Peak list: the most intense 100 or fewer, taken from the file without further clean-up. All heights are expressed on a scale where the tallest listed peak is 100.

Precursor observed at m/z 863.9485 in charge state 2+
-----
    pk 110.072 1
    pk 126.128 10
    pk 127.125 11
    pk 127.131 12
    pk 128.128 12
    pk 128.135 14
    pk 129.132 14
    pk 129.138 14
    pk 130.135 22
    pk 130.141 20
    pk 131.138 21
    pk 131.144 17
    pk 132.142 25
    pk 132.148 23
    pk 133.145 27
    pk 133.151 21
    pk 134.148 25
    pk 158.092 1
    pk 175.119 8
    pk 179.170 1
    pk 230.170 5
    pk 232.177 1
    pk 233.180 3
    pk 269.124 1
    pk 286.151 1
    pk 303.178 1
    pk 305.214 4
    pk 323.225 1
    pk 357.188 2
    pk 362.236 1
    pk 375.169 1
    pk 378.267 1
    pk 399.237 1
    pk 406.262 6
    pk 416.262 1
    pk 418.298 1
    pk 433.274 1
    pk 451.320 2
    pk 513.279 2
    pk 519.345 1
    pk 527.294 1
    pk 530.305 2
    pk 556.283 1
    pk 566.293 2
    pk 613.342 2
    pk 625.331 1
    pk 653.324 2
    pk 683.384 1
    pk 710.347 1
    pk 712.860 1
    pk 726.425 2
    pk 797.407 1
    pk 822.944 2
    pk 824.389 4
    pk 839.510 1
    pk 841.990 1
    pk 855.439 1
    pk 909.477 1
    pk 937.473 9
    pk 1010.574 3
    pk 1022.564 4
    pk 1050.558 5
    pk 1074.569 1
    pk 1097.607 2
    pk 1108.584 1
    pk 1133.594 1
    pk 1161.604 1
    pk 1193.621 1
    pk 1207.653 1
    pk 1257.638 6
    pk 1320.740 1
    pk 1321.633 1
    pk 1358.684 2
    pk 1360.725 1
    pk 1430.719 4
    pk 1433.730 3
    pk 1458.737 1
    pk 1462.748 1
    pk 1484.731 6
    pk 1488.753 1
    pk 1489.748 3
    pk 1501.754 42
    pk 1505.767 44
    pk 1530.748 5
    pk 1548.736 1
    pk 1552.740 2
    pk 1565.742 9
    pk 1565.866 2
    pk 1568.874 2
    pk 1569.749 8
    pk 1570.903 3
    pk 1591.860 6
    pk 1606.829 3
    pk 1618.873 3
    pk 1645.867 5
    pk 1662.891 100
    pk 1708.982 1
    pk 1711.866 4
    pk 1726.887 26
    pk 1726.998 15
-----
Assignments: 175.119: y1 +R; 303.178: y2 +Q; 416.262: y3 +L; 530.305: y4 +N; 1074.569: y9; 1161.604: y10 +S; 1321.633: y11 +C(cam); 406.262: b1 +(tmtpro)-T; 566.293: b2 +C(cam); 653.324: b3 +S; 710.347: b4 +G; 824.389: b5 +N; 937.473: b6 +L; 1050.558: b7 +I; 158.092: y1-NH3; 286.151: y2-NH3; 399.237: y3-NH3; 513.279: y4-NH3; 613.342: y5-CH4SO; 726.425: y6-CH4SO; 839.510: y7-CH4SO; 1010.574: y9-CH4SO; 1097.607: y10-CH4SO; 1257.638: y11-CH4SO; 1133.594: b8-CH4SO; 1360.725: b10-CH4SO; 378.267: a1; 625.331: a3; 909.477: a6; 1022.564: a7; 855.439: precursor-NH3++; 1726.887: precursor; 305.214: tag ion; 126.128: tag reporter; 127.125: tag reporter; 127.131: tag reporter; 128.128: tag reporter; 128.135: tag reporter; 129.132: tag reporter; 129.138: tag reporter; 130.135: tag reporter; 130.141: tag reporter; 131.138: tag reporter; 131.144: tag reporter; 132.142: tag reporter; 132.148: tag reporter; 133.145: tag reporter; 133.151: tag reporter; 134.148: tag reporter
Top candidate: (tmtpro)-TC(cam)SGNLIM(ox)NLQR (90%)
Modifications: a TMTpro tag on the N-terminus, carbamidomethylation on C2 and oxidation on M8 | Calculated monoisotopic mass: 1725.8827 Da | Precursor mass error: -0.1 ppm | Intensity explained: 56% | Cleavages seen: 11 of 11 | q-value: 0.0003 | Protein: PDZ and LIM domain protein 5 isoform X1 (PDLIM5, A0A9F5IT30) | Taxon: Python bivittatus | Order not shown by the fragments: none

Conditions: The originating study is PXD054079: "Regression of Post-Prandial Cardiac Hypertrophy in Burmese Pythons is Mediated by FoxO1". Derived from Python bivittatus. Enzyme: trypsin. Instrument of acquisition: Q Exactive HF-X. Peaks come from MaxQuant's processed lists, in which most multiply charged fragments are given as 1+.